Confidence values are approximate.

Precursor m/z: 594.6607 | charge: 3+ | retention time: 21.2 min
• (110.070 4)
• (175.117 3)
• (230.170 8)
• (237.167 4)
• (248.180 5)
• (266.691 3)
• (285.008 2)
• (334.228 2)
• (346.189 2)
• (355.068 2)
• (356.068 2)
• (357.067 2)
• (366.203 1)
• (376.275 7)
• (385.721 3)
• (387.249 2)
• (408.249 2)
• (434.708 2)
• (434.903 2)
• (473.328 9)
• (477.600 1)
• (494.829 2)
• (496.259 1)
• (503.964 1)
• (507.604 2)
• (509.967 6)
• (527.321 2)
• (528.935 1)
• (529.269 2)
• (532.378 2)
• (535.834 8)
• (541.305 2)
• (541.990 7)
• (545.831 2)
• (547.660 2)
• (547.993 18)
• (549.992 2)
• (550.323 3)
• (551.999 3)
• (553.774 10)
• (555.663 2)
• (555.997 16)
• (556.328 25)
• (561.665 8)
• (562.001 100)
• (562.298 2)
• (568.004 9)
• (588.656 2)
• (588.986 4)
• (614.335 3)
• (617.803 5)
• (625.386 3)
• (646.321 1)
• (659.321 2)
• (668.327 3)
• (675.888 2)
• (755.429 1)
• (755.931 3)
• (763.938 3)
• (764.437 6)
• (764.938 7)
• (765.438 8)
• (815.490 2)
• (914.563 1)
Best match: [TMT6plex]-S[Phospho]SLDRVPGEK[TMT6plex]R
Estimated confidence: tentative
Competing matches: [TMT6plex]-SS[Phospho]LDRVPGEK[TMT6plex]R, tentative
Too few site-determining ions to place the modification firmly.
Protein: RNA-binding protein 15 (rbm15, F1RCY7)
Residues: 621-631
Organism: Danio rerio
Precursor neutral mass: 1780.960 Da
Matched peaks (first sequence):
- 562.00: parent-98^3
- 230.17: intact tag
- 535.83: y7^2
- 588.99: parent-17^3
- 614.34: b4-98
- 266.69: y2^2
- 175.12: y1
- 385.72: b5-98^2
- 815.49: y5
- 532.38: y2
- 434.71: b5^2
- 408.25: y5^2
- 527.32: y7-17^2
- 588.66: parent-18^3
- 914.56: y6

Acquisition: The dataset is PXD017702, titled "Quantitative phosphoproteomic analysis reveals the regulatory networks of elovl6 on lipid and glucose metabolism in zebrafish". The material is from Danio rerio. Recorded for this sample: material: liver; extract: IMAC phosphopeptide enrichment; tmt mix: wild type and elovl6 knockout livers. Enzyme: trypsin. The peptide ions were fragmented by HCD; the mass spectrometer was Q Exactive Plus.